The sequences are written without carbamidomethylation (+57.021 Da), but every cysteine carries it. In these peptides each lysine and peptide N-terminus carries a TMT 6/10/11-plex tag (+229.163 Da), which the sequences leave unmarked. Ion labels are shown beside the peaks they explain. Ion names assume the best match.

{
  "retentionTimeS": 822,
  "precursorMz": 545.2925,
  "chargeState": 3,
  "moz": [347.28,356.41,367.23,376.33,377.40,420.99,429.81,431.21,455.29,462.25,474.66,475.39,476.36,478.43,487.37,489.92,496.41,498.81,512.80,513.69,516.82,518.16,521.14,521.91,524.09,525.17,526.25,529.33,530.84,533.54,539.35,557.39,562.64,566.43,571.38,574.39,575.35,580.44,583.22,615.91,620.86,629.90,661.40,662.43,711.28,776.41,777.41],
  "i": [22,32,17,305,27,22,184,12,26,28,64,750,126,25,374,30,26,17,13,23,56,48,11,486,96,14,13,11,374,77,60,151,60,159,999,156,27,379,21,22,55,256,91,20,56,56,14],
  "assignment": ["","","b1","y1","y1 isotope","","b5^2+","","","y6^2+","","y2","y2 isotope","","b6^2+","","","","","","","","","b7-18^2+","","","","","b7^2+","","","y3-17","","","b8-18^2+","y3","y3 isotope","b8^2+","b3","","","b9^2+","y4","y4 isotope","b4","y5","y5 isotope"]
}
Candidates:
* HESQM[Oxidation]DSVVK	99%
Formula: C63[13C]8H118N16[15N]2O23S | Precursor mass error: +0.6 ppm | Explained intensity: 83% | Backbone bonds with an ion: 8 of 9 | Protein: Receptor expression-enhancing protein 5 (REEP5, Q00765) | Residues: 148-157 | Precursor neutral mass: 1632.856 Da | Residues the ladder does not order: E2-S3

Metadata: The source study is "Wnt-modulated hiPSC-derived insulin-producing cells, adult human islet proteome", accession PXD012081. The sample comes from Homo sapiens. Sample details: run type: fraction series; material: hiPSC-derived pancreatic endocrine cells and adult pancreatic islets (mixed in TMT pool); extract: basic pH reversed-phase peptide fraction. The enzyme used for digestion was trypsin. These are CID spectra acquired on Orbitrap Fusion. Expect fragment mass errors of up to 0.5 m/z.